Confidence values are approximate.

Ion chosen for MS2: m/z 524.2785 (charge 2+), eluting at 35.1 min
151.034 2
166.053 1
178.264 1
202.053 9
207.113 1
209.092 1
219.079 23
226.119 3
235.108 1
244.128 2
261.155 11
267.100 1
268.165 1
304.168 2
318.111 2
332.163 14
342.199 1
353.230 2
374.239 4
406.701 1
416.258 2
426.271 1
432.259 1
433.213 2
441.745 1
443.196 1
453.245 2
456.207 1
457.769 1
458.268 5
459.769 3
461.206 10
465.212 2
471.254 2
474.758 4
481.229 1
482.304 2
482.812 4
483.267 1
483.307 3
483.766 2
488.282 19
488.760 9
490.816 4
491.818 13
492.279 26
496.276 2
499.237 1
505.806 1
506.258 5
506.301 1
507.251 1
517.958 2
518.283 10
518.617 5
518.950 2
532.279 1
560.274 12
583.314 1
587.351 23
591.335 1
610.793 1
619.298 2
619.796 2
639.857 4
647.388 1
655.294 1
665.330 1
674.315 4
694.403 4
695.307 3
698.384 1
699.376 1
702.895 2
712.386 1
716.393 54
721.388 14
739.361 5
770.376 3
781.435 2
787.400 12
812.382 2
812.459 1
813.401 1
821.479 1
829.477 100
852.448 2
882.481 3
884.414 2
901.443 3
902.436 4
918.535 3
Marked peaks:
261.155	y2 +NK
374.239	y3 +I
488.282	y4 +N
587.351	y5 +V
716.393	y6 +E
829.477	y7 +I
488.760	y8²⁺ +M[+15.9949]
219.079	b2 +AM[+15.9949]
332.163	b3 +I
461.206	b4 +E
560.274	b5 +V
674.315	b6 +N
787.400	b7 +I
901.443	b8 +N
244.128	y2-NH3
471.254	y4-NH3
698.384	y6-H2O
268.165	b3-CH4SO
443.196	b4-H2O
496.276	b5-CH4SO
770.376	b7-NH3
884.414	b8-NH3
304.168	a3
433.213	a4
532.279	a5
492.279	precursor-CH4SO²⁺
342.199	internal-IEV
Shortlist:
- AM[+15.9949]IEVNINK (confident)
PTMs: oxidation on M2; Molecular formula: C44H78N12O15S; Calculated mass: 1046.5430 Da; Precursor error: -0.6 ppm; Share of listed intensity explained: 66%; Backbone bonds with an ion: 8 of 8; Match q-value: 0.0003; Observed mass: 1046.542 Da

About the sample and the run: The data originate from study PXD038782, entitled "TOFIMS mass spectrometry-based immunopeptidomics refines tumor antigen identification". Biological source: Homo sapiens. Recorded for this sample: extract: HLA ligand immunoaffinity purification; method: Orbitrap Fusion Lumos DDA. Prep note: protease digestion skipped. Method used for fragmentation: CID.